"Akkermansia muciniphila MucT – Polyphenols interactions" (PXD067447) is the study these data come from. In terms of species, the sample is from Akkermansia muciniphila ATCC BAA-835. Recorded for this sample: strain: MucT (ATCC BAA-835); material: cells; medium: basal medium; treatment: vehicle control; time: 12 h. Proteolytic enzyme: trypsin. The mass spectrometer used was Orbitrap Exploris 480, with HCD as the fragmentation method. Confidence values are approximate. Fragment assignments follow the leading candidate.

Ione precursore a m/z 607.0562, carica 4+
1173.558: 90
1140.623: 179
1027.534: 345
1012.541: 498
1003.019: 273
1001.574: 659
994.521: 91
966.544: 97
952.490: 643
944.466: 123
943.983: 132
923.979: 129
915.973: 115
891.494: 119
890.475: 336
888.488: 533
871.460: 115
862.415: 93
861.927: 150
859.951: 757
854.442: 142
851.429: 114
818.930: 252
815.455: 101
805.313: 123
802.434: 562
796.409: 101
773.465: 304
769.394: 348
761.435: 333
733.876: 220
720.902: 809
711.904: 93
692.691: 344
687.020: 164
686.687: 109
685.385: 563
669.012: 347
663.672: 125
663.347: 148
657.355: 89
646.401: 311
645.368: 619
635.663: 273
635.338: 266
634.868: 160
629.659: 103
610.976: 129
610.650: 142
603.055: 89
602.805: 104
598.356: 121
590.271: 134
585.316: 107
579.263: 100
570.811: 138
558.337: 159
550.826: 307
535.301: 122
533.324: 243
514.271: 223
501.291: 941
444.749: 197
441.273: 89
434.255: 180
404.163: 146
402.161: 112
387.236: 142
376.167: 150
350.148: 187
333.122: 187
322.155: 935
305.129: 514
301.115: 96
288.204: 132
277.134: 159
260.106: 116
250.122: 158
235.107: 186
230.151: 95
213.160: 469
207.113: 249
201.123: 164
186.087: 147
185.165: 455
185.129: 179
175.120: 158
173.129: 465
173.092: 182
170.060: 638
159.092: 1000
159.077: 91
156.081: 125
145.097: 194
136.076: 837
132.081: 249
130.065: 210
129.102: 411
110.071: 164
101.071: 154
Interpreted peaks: 434.26: y3 +MRK, 533.32: y4 +V, 646.40: y5 +L, 761.44: y6 +D, 890.48: y7 +E, 1027.53: y8 +H, 514.27: y8^2, 1140.62: y9 +L, 570.81: y9^2, 634.87: y10^2 +K, 685.39: y11^2 +T, 720.90: y12^2 +A, 802.43: y13^2 +Y, 535.30: y13^3, 859.95: y14^2 +D, 923.98: y15^2 +Q, 952.49: y16^2 +G, 635.34: y16^3, 1003.02: y17^2 +T, 669.01: y17^3, 692.69: y18^3 +A, 350.15: b2 +WY, 579.26: b5 +ATG, 129.10: y1-H2O, 711.90: y12-H2O^2, 851.43: y14-NH3^2, 943.98: y16-NH3^2, 805.31: b7-NH3, 322.16: a2, 602.81: p-NH3^4, 145.10: AT-CO internal, 159.08: TG internal, 173.09: AT internal, 185.17: LV-CO internal, 186.09: GQ internal, 207.11: YA-CO internal, 213.16: LV internal, 230.15: TK internal, 235.11: YA internal, 301.12: GQD internal, 402.16: TGQD internal, 101.07: Q immonium, 110.07: H immonium, 136.08: Y immonium, 159.09: W immonium, 603.06: p-NH3^4+i
Rank 1: WYATGQDYATKLHEDLVMRK
Est. probability: 99%
Molecular formula: C109H165N29O32S
Mass error: +2.5 ppm
Share of listed intensity explained: 54%
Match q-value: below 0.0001
Protein: Small ribosomal subunit protein uS3 (rpsC, B2UMT3)